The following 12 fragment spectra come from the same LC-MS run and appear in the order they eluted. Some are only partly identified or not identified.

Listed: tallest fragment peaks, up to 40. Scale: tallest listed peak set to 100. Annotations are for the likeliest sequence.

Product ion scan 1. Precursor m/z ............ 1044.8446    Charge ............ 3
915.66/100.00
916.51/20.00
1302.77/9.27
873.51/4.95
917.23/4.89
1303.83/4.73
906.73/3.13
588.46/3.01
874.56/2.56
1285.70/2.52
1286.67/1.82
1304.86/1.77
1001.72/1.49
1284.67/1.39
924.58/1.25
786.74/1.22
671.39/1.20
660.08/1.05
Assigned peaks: none made
Putative IDs: no confident match

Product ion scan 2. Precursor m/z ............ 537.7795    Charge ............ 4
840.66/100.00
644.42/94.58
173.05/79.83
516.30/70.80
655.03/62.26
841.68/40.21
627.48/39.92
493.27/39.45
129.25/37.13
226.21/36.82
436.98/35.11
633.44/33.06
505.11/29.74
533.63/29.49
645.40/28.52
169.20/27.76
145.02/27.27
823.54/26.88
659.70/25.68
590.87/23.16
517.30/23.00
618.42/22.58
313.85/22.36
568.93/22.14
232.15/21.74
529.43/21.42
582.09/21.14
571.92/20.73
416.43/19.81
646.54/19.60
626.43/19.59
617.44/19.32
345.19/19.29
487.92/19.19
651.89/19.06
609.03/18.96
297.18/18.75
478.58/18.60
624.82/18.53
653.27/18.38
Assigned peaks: 145.02 (a1+) | 173.05 (b1+) | 232.15 (y2+) | 345.19 (y3+) | 436.98 (b11+++) | 516.30 (y5+) | 517.30 (y5+ M+1) | 533.63 (precursor-H2O++++) | 590.87 (b10++) | 626.43 (y6-H2O+ or y11-NH3++) | 644.42 (y6+) | 645.40 (y6+ M+1) | 655.03 (b11++) | 659.70 (y18+++) | 840.66 (y15++)
Putative IDs:
* (carb)-EAPKPAKDYHQPVQGNLGR - 0.35

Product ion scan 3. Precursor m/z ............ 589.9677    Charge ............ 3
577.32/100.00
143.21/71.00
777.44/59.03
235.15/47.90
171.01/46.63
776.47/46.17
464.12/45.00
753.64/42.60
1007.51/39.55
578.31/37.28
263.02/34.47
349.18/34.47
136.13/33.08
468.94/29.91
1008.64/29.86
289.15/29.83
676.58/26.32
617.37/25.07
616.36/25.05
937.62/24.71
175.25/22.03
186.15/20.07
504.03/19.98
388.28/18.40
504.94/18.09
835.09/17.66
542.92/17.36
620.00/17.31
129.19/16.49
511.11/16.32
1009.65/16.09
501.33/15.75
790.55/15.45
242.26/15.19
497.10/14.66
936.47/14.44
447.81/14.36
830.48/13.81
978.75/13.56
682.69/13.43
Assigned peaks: 136.13 (imm(Y)) | 175.25 (y1+ or y3++) | 235.15 (a2+) | 263.02 (b2+) | 289.15 (y5++) | 349.18 (y3+) | 464.12 (y4+) | 577.32 (y5+) | 578.31 (y5+ M+1) | 616.36 (b6-H2O+) | 617.37 (y12++ or b6-NH3+) | 676.58 (y6+) | 753.64 (y15++) | 790.55 (y7+) | 835.09 (y16++) | 978.75 (b10+)
Putative IDs:
* VYSGKVESGANVIN(deam)SSR - 0.99
Mods: deamidation on N14
Bond coverage: 7 of 16
Protein match: Elongation factor G (fusA, A9W4P8)

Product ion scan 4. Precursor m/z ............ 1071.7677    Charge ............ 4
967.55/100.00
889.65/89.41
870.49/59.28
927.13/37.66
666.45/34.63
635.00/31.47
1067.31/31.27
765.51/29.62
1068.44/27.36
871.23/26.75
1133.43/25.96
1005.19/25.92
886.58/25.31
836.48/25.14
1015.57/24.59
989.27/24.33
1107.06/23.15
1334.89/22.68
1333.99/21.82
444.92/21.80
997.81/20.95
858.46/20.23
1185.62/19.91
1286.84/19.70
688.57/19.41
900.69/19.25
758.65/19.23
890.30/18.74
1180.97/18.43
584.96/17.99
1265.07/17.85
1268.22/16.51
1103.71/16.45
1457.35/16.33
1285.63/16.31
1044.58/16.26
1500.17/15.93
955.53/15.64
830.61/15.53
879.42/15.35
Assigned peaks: 870.49 (y16++) | 886.58 (b8+) | 889.65 (y24+++) | 1015.57 (b9+) | 1044.58 (a10+) | 1067.31 (precursor-H2O++++) | 1107.06 (y20++) | 1133.43 (y31+++) | 1185.62 (b11+) | 1285.63 (y23++) | 1286.84 (b12+) | 1333.99 (y24++)
Putative IDs:
* RVAESDVEEGLTSDEPDLEEDLDPRPPVVTIMGHVDHGK at M+1 - 0.60

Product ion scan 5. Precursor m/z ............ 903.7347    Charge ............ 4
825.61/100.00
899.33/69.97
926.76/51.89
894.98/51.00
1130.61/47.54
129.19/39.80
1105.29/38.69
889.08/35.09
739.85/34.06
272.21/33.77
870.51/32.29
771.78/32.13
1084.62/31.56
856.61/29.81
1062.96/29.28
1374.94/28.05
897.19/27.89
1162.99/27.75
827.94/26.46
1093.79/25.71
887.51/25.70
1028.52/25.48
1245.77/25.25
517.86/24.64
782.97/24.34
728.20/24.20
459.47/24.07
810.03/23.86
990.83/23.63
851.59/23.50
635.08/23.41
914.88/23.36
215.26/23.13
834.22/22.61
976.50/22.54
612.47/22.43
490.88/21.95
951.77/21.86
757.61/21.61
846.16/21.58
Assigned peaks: 272.21 (y2+) | 739.85 (y20+++) | 825.61 (y7+) | 827.94 (b23+++) | 899.33 (precursor-H2O++++) | 926.76 (y8+) | 990.83 (y27+++) | 1105.29 (y30+++) | 1130.61 (y10+) | 1245.77 (y11+)
Putative IDs:
* VAQSQKPLEVSIDKDGNPFIAKDGFTPETILPR at M+1 - 0.85
Mods: none
Bond coverage: 8 of 32

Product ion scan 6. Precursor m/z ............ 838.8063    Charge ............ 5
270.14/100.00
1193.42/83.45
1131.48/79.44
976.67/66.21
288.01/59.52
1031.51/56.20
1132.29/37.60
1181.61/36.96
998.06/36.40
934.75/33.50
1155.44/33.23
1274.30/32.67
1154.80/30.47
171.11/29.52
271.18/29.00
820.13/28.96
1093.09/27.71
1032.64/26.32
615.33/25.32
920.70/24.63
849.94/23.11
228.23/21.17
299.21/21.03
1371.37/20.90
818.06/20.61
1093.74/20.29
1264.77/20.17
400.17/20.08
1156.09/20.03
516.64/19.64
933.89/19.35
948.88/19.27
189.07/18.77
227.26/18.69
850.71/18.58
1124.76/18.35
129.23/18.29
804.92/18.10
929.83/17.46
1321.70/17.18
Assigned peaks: 171.11 (b2-H2O+) | 189.07 (b2+) | 270.14 (b3-H2O+) | 288.01 (b3+) | 400.17 (y3-NH3+) | 516.64 (y8++) | 849.94 (y13++) | 934.75 (y7+) | 1031.51 (y8+) | 1032.64 (y8+ M+1) | 1154.80 (y29+++) | 1264.77 (b13+) | 1274.30 (y10+)
Putative IDs:
* STVIGGVN(deam)ADYSVLTDKDEAGNRQTHWQDPWLFAQNR - 0.30
* STVIGGVNADYSVLTDKDEAGN(deam)RQTHWQDPWLFAQNR - 0.10
* STVIGGVNADYSVLTDKDEAGNR(cit)QTHWQDPWLFAQNR - 0.05

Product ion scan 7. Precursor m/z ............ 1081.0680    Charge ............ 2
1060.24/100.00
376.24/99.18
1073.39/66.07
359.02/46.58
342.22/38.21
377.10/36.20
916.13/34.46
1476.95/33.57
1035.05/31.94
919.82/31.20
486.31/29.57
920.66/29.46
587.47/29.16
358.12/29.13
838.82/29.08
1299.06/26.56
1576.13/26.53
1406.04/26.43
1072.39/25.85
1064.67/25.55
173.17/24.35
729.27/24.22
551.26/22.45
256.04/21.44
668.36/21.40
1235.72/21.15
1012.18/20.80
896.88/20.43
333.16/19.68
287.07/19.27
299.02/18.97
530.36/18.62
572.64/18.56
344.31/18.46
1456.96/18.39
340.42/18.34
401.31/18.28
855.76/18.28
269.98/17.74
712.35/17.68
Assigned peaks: 287.07 (b2+) | 340.42 (b3-H2O+) | 358.12 (b3+) | 401.31 (y3+) | 486.31 (b4+) | 587.47 (b5+) | 668.36 (b6-H2O+) | 838.82 (y15++) | 919.82 (y8+) | 1035.05 (y9+) | 1072.39 (precursor-H2O++)
Putative IDs:
* (carb)-NEAQTVAEKLDGQSFVLIR - 0.35

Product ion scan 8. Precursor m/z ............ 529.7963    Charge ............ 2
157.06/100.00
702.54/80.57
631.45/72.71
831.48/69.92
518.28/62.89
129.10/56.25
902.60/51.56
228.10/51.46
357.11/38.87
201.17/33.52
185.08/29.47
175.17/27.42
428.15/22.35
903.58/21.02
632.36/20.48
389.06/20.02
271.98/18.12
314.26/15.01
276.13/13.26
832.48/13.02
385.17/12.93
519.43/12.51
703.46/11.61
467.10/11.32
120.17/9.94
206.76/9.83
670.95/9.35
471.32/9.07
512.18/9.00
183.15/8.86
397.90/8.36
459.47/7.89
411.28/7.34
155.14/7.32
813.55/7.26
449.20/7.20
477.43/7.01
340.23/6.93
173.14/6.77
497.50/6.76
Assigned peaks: 129.10 (a1+) | 157.06 (b1+) | 175.17 (y1+) | 228.10 (b2+) | 276.13 (y2+) | 340.23 (b3-NH3+) | 357.11 (b3+) | 428.15 (b4+) | 518.28 (y4+) | 519.43 (y4+ M+1) | 631.45 (y5+) | 632.36 (y5+ M+1) | 702.54 (y6+) | 703.46 (y6+ M+1) | 813.55 (y7-H2O+) | 831.48 (y7+) | 832.48 (y7+ M+1) | 902.60 (y8+) | 903.58 (y8+ M+1)
Putative IDs:
* (carb)-LAEAIELTR - 0.90
Mods: carbamylation on the N-terminus
Bond coverage: 7 of 8

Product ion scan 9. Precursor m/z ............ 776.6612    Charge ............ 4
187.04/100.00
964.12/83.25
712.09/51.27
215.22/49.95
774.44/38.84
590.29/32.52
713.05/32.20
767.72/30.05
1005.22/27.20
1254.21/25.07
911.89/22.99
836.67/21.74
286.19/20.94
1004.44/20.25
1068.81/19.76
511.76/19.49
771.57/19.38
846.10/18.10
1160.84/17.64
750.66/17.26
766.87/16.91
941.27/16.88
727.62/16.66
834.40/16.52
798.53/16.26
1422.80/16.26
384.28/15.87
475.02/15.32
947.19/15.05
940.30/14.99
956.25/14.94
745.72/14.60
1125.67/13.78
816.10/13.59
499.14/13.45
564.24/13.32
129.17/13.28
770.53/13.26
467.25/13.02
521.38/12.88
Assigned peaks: 187.04 (a2+) | 215.22 (b2+) | 286.19 (b3+) | 467.25 (b5-H2O+) | 590.29 (y6+) | 712.09 (y14++) | 727.62 (y7+) | 750.66 (y22+++) | 774.44 (y23+++) | 798.53 (y8+) | 940.30 (y27+++) | 947.19 (y19++) | 964.12 (y28+++) | 1004.44 (y20++) | 1068.81 (y21++) | 1160.84 (y23++) | 1422.80 (y14+)
Putative IDs:
* TLAAQLWALKN(deam)GGLDQPGLDEIAHLASSGR - 0.80
* TLAAQLWALKNGGLDQ(deam)PGLDEIAHLASSGR - 0.05

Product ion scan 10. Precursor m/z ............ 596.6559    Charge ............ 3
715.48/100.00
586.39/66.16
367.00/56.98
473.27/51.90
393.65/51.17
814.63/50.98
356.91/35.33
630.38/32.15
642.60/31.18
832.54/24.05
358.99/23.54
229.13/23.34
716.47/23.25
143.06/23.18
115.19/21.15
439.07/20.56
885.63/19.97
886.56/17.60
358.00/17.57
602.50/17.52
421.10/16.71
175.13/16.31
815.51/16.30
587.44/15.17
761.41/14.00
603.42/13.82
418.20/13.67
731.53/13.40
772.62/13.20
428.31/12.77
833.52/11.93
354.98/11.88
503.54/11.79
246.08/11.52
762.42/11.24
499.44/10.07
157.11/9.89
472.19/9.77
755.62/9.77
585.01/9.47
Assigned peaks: 115.19 (a1+) | 143.06 (b1+) | 157.11 (y1-H2O+) | 175.13 (y1+) | 229.13 (y2-NH3+ or b4++) | 246.08 (y2+) | 473.27 (y4+) | 586.39 (y5+) | 587.44 (y5+ M+1) | 715.48 (y6+ or b13++) | 814.63 (y7+) | 815.51 (y7+ M+1) | 885.63 (y8+)
Putative IDs:
* (carb)-VADKLAMMAVEINIAR - 0.65
* VADK(carb)LAMMAVEINIAR - 0.15

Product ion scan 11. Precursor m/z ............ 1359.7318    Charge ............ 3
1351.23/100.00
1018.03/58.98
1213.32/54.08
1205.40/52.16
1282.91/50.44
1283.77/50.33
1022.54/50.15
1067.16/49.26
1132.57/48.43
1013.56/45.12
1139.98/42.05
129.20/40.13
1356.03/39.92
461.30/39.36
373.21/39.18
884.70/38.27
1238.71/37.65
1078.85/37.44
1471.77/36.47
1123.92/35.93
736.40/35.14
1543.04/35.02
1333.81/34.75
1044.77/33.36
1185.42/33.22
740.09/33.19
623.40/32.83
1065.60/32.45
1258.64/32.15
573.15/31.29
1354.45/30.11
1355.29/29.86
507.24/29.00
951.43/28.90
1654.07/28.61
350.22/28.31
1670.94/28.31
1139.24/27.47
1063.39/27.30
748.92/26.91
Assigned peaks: 461.30 (y4+) | 623.40 (b11++) | 736.40 (y6+) | 884.70 (b16++) | 1018.03 (y19++) | 1022.54 (b18++) | 1065.60 (b30+++) | 1282.91 (y11+ or b24-H2O++) | 1471.77 (b13+) | 1543.04 (b14+) | 1654.07 (b15-NH3+) | 1670.94 (b15+ or b31++)
Putative IDs:
* FLTGERPEPAFLIAKPFQPANVSAVISQALFFQQSAR at M+1 - 0.60
* FLTGERPEPAFLIAKPFQPAN(deam)VSAVISQALFFQQSAR - 0.10
* FLTGERPEPAFLIAKPFQPANVSAVISQALFFQ(deam)QSAR - 0.05
* FLTGERPEPAFLIAKPFQPANVSAVISQ(deam)ALFFQQSAR - 0.05

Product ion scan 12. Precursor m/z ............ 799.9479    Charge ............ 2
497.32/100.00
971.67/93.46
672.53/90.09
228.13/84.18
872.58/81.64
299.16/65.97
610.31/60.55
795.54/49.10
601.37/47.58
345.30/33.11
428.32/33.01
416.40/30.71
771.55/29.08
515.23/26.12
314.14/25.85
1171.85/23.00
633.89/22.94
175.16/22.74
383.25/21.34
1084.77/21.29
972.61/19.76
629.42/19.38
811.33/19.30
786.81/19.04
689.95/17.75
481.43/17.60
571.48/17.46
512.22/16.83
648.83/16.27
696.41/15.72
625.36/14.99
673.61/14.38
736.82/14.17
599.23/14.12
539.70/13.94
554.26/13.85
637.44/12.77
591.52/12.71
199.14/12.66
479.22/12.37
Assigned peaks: 175.16 (y1+) | 228.13 (b2+) | 299.16 (b3+) | 345.30 (y3+) | 416.40 (y4+) | 428.32 (b4+) | 497.32 (b5-H2O+) | 515.23 (b5+) | 601.37 (y6+) | 610.31 (b6-H2O+) | 672.53 (y7+) | 673.61 (y7+ M+1) | 771.55 (y8+) | 872.58 (y9+) | 971.67 (y10+) | 972.61 (y10+ M+1) | 1084.77 (y11+) | 1171.85 (y12+)
Putative IDs:
* (carb)-ALAESIVTVANAAGLR - 0.85
Mods: carbamylation on the N-terminus
Bond coverage: 12 of 15
Protein match: Thymidine phosphorylase (deoA, A0AAX3W9F8)

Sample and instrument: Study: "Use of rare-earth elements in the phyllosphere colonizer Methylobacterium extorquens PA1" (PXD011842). Sampled organism(s): Methylorubrum extorquens PA1. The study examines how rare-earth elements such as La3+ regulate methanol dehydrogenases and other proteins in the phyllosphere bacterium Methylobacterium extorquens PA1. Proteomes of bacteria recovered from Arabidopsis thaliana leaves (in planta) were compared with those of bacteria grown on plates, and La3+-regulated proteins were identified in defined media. Recorded for this sample: strain: PA1; material: bacterial cells. Proteins were cut into peptides with trypsin. Peptides were fragmented with HCD and the spectra were recorded on Orbitrap Fusion. The fragment scans are low resolution (about ±0.5 m/z).